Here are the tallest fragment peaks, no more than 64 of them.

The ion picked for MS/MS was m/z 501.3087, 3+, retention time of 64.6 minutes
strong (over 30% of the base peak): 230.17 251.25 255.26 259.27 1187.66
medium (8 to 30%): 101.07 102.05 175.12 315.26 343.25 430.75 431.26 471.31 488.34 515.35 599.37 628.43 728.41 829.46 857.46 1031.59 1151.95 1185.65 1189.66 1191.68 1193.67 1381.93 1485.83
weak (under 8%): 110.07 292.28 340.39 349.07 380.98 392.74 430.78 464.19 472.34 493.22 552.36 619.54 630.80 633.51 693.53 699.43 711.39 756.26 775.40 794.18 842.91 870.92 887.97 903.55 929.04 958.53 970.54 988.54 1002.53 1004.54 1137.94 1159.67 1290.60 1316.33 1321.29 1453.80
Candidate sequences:
#1 [TMT6plex]-IQQEELK[TMT6plex]R (99%)
Modified residues: a TMT 6/10/11-plex tag on the N-terminus and a TMT 6/10/11-plex tag on K7
Molecular formula: C60[13C]8H118N16[15N]2O19
Monoisotopic mass: 1500.9030 Da
Precursor mass error: +0.9 ppm
Cleavages seen: 7 of 7
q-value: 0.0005
Source protein: RNA-binding protein Nova (MGAL_10B056144, A0A8B6DHI6)
Location: 591-598
Precursor neutral mass: 1500.904 Da
Residues whose order the peaks leave open: none
Fragment assignments: {"y1": 175.12, "y5": 903.55, "y7": 1159.67, "b1": 343.25, "b2": 471.31, "b3": 599.37, "b4": 728.41, "b5": 857.46, "b6": 970.54, "y2-NH3": 515.35, "y3-NH3": 628.43, "b4-NH3": 711.39, "a1": 315.26, "a5": 829.46, "immonium Q": 101.07, "immonium E": 102.05, "cleaved tag": 230.17}

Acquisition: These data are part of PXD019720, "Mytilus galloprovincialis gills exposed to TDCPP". Organism(s): Mytilus galloprovincialis. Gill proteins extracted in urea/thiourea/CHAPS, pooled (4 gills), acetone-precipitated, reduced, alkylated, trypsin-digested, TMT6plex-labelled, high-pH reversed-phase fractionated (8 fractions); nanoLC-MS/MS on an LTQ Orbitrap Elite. Sample conditions: run type: fraction series; material: gills; mixed conditions: control, solvent control (acetone) and TDCPP 10 µg/L at 7 and 28 days; extract: high pH reversed-phase peptide fraction; fraction: fraction 4. The protease here was trypsin. The instrument was LTQ Orbitrap Elite.